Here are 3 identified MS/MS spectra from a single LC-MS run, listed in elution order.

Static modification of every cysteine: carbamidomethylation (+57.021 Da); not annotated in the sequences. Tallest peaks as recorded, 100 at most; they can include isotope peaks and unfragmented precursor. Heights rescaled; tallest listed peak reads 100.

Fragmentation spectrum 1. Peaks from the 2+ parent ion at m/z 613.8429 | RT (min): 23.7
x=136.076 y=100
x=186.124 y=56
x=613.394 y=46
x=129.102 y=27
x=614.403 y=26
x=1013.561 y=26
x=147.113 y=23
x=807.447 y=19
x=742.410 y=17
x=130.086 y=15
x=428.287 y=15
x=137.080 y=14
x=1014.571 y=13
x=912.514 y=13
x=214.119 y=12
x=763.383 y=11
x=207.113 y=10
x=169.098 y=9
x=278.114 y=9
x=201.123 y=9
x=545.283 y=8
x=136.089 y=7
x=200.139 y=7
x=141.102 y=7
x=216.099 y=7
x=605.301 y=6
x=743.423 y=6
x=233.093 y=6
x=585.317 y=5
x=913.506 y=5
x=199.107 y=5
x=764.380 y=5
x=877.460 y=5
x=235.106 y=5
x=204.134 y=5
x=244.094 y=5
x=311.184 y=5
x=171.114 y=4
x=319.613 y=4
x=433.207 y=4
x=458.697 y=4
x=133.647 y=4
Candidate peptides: {"NVTGIAENPALK": "90%"}
Cleavages seen: 5 of 11; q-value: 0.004; Order not fixed by the main ion series: N1-V2, G4-I5, A6-N8, P9-L11
Fragment matches:
y1-H2O	129.102
y1-NH3	130.086
y1	147.113
a2	186.124
b2	214.119
y4	428.287
y7	742.410
y9	912.514
y10	1013.561
y10 isotope	1014.571

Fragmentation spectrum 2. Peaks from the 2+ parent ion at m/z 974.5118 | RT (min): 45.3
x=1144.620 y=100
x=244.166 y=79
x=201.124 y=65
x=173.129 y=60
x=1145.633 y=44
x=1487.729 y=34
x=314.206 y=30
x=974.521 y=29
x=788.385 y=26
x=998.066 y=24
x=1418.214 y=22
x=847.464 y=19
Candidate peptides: {"SIIFDNNPLSDFVELPK": "90%"}
Cleavages seen: 6 of 16; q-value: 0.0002; Order not fixed by the main ion series: S1-I2, D5-N7, P8-S10, D11-L15, P16-K17
Fragment matches:
a2	173.129
b2	201.124
y2	244.166
b3	314.206
y7	847.464
y10	1144.620
y10 isotope	1145.633
y13	1487.729

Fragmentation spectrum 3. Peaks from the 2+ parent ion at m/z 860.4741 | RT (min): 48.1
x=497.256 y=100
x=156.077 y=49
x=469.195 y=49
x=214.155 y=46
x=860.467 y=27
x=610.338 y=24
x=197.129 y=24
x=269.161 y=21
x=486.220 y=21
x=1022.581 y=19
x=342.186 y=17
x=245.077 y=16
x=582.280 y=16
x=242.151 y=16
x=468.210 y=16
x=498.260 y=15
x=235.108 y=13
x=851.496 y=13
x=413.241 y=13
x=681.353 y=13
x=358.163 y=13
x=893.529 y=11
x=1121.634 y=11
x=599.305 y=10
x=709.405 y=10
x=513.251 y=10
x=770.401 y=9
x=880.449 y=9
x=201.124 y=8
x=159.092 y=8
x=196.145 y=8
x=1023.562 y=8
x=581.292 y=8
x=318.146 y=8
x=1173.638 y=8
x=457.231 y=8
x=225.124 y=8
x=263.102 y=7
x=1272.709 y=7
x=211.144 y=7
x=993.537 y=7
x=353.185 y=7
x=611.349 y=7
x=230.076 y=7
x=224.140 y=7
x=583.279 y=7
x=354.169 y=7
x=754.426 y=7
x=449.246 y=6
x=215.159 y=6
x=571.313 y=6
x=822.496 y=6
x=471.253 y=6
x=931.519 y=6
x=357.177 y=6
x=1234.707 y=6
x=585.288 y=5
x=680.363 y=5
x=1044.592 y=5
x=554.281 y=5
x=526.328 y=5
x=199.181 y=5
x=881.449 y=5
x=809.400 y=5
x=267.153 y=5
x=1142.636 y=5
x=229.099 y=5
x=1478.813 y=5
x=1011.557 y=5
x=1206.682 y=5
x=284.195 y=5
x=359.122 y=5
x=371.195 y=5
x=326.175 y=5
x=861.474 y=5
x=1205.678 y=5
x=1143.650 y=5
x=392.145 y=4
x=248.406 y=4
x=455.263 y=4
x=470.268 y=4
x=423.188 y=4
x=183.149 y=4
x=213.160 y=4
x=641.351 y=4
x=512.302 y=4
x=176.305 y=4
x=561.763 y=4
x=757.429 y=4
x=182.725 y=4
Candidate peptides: {"QIEDLVEAIVLPMLH": "99%"}
Cleavages seen: 12 of 14; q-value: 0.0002; Order not fixed by the main ion series: Q1-I2, P12-M13
Fragment matches:
y1	156.077
int LP-CO	183.149
int LP	211.144
int LV	213.160
a2	214.155
a2 isotope	215.159
b2-H2O	224.140
b2-NH3	225.124
int PM	229.099
b2	242.151
int ED	245.077
y2	269.161
int AIV	284.195
int LPM	342.186
b3-H2O	353.185
b3-NH3	354.169
int IED	358.163
b3	371.195
int LVEA	413.241
int EDLV	457.231
b4-H2O	468.210
b4-NH3	469.195
b4	486.220
y4	497.256
y4 isotope	498.260
a5	571.313
b5-H2O	581.292
b5-NH3	582.280
b5-NH3 isotope	583.279
b5	599.305
y5	610.338
b6-H2O	680.363
b6-NH3	681.353
y6	709.405
b7-H2O	809.400
y7	822.496
precursor 2+	860.467
b8-H2O	880.449
b8-H2O isotope	881.449
y8	893.529
b9-H2O	993.537
y9	1022.581
y10	1121.634
b11-H2O	1205.678
b11-H2O isotope	1206.682

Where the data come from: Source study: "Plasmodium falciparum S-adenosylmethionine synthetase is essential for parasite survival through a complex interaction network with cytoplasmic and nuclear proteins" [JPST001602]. The sample: organism: Plasmodium falciparum; strain: NF54; extract: streptavidin pull-down of biotinylated proteins; method: nanoLC-MS/MS Orbitrap Exploris 480 DDA positive mode. Enzyme: trypsin. Fragmentation mode: HCD.